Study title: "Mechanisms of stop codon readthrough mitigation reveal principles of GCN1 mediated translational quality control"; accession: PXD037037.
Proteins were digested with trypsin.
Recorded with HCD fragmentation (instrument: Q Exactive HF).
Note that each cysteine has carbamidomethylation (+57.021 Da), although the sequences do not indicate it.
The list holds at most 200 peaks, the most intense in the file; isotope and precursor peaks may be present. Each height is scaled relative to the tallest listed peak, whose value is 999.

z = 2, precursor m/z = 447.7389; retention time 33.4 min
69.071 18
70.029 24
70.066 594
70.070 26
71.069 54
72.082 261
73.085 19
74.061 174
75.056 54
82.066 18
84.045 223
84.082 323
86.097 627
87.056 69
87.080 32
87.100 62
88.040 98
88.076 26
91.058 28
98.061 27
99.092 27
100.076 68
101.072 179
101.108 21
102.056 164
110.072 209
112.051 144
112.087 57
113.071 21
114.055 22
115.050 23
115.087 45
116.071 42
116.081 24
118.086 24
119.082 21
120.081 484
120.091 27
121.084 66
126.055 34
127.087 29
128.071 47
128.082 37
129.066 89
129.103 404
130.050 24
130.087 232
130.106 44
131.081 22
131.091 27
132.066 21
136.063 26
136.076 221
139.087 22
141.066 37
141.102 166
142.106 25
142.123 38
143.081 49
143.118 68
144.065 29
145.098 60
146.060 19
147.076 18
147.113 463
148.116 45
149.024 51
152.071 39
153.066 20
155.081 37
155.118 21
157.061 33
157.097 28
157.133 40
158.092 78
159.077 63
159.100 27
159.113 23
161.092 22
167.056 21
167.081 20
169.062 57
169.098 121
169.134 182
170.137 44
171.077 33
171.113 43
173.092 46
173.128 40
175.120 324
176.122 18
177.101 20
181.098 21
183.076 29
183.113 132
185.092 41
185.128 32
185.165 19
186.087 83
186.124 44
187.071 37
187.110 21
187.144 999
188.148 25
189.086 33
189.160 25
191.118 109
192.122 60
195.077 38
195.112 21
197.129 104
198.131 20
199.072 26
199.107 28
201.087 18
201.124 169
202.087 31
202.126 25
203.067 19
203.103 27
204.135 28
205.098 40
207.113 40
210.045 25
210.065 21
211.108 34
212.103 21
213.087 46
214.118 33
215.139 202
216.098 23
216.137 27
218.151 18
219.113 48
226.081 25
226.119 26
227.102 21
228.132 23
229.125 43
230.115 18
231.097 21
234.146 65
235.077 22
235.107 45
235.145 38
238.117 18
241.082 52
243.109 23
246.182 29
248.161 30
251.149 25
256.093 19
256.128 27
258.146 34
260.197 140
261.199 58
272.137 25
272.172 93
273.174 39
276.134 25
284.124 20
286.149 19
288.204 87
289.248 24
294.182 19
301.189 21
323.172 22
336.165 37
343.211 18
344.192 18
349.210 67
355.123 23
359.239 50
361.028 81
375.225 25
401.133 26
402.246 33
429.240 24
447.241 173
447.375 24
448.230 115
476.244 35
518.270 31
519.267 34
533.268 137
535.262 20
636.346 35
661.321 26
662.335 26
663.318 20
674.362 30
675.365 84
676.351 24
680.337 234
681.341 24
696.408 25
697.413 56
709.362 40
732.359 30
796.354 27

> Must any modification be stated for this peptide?
Negative.

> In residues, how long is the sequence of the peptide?
The peptide is 9 residues long.

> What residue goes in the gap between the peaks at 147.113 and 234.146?
Delta = 87.033; match: serine (S) (residue mass 87.032).

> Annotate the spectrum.
y1 (147.113) | y2 (234.146) | y7 (680.337) | b2 (215.139) | b6 (533.268) | y1-H2O (129.103) | y1-NH3 (130.087) | y2-H2O (216.137) | y3-H2O (344.192) | y5-NH3++ (230.115) | y7-NH3 (663.318) | b2-H2O (197.129) | a1 (74.061) | a2 (187.144) | int(GGQ) (243.109) | Imm-Q-NH3 (84.045) | Imm-K-NH3 (84.082) | Imm-L/I (86.097) | Imm-Q (101.072) | Imm-K (101.108) | Imm-F (120.081) | Imm-L/I iso1 (87.100) | Imm-F iso1 (121.084) | y1-H2O iso1 (130.106) | y1-NH3 iso1 (131.091) | y1 iso1 (148.116) | a2 iso1 (188.148) | b2-H2O iso1 (198.131) | y7 iso1 (681.341)

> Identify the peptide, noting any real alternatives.
TIFGGGQSK - 99%

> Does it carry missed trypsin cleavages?
Zero missed sites.

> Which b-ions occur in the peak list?
b2 and b6.

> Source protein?
WD_REPEATS_REGION domain-containing protein (sec-12, Q21115, Caenorhabditis elegans), residues 2 to 10.